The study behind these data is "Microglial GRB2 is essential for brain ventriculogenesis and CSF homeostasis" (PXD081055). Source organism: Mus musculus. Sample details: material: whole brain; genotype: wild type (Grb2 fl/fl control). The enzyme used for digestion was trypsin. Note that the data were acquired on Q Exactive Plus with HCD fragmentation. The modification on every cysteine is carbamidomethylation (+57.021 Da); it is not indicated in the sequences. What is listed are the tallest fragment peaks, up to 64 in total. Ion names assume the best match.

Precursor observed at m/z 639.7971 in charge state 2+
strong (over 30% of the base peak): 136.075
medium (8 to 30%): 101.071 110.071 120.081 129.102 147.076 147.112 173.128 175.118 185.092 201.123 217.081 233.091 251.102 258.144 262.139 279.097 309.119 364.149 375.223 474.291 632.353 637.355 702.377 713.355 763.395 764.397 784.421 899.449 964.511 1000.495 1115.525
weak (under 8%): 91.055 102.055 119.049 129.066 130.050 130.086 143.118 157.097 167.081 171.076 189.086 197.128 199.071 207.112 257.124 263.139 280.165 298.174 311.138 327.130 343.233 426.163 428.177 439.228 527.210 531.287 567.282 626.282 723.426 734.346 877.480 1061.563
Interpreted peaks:
120.081  F immonium
129.102  y1-H2O
130.086  y1-NH3
136.075  Y immonium
147.112  y1
189.086  internal DT-CO
199.071  internal DT-H2O
217.081  internal DT
251.102  a2
262.139  y2
263.139  internal YV
279.097  b2
311.138  internal FY
364.149  internal TDF
375.223  y3
426.163  internal DFY
474.291  y4
527.210  internal TDFY
637.355  y5
784.421  y6
899.449  y7
1000.495  y8
1115.525  y9
Putative peptide: YDTDFYVLDK - very strong, 99%
Modified residues: none | Molecular formula: C60H83N11O20 | Monoisotopic mass: 1277.5816 Da | Precursor error: -1.5 ppm | Bonds covered: 9 of 9 | From protein: Aspartate--tRNA ligase, cytoplasmic (Dars1, Q922B2) | Protein's organism: Mus musculus